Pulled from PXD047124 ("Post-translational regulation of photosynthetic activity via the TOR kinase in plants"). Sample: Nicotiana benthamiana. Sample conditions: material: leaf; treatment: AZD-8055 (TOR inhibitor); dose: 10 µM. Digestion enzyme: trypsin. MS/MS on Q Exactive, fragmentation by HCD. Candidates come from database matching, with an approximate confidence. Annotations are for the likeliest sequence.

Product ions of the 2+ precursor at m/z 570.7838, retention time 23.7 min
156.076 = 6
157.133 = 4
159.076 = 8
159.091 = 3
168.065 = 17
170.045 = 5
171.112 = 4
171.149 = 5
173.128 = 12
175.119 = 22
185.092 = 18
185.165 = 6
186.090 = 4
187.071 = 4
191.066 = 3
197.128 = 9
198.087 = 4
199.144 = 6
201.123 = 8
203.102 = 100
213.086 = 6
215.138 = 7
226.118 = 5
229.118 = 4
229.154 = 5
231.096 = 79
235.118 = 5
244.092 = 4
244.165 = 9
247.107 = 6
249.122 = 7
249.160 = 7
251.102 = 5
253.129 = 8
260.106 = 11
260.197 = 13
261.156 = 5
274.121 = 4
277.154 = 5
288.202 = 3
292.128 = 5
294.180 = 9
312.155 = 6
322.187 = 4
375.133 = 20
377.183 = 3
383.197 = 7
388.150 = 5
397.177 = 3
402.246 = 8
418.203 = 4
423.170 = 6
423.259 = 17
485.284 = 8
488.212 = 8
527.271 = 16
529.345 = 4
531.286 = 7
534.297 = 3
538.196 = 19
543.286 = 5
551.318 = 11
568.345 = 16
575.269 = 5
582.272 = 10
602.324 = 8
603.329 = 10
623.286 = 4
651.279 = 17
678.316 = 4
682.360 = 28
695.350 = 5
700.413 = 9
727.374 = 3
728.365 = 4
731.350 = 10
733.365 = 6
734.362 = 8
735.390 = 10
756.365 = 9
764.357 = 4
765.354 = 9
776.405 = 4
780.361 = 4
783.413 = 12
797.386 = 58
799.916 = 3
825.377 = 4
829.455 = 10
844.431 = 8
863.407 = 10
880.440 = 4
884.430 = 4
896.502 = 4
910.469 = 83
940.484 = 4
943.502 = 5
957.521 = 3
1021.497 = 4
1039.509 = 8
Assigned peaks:
y2 +IK	260.197
y3 +Y	423.259
y4 +Q	551.318
y5 +M	682.360
y6 +D	797.386
y7 +I	910.469
y8 +E	1039.509
b2 +TE	231.096
y4-NH3	534.297
y6-NH3	780.361
y8-H2O	1021.497
b2-H2O	213.086
a2	203.102
DMQ internal	375.133
MQY internal	423.170
DMQY internal	538.196
Leading candidate: TEIDMQYIK
Match probability: 99%
Close rivals: n/a
Mods: none | Chemical formula: C50H81N11O17S | Calculated mass: 1139.5533 Da | Error: -0.2 ppm | Explained intensity: 44% | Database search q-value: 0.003 | Order not shown by the fragments: I8-K9